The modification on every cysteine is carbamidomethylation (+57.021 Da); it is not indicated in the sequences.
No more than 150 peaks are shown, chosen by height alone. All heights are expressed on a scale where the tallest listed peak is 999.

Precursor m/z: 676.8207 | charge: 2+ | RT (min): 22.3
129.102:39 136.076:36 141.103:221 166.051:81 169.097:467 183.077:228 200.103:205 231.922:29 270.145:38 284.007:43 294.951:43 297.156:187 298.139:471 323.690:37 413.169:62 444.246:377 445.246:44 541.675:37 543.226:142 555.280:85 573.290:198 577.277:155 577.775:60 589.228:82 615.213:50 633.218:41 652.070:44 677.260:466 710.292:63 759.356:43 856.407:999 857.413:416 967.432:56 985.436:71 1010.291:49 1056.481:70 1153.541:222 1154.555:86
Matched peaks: 444.246 is y4, 573.290 is y5 +E, 759.356 is y7 +AD, 856.407 is y8 +P, 1056.481 is y10 +AQ(deam), 1153.541 is y11 +P, 577.277 is y11^2, 200.103 is b2 +AQ, 297.156 is b3 +P, 129.102 is y1-H2O, 555.280 is y5-H2O, 967.432 is y9-H2O, 183.077 is b2-NH3, 141.103 is internal PA-CO, 169.097 is internal PA, 298.139 is internal PAQ(deam), 413.169 is internal Q(deam)PAD, 445.246 is y4+i, 577.775 is y11^2+i, 857.413 is y8+i
Best hit: AQPAQ(deam)PADEPAEK
P(correct): 99%
Next best: nothing close
Theoretical neutral mass: 1351.6256 Da; Error: +0.9 ppm; Cleavages seen: 6 of 12; Precursor neutral mass: 1351.627 Da; Order taken from the database: A1-Q2, A4-Q5, A7-D8, P10-K13

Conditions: Sample from Homo sapiens. The proteins had been digested by trypsin. Fragmentation: HCD.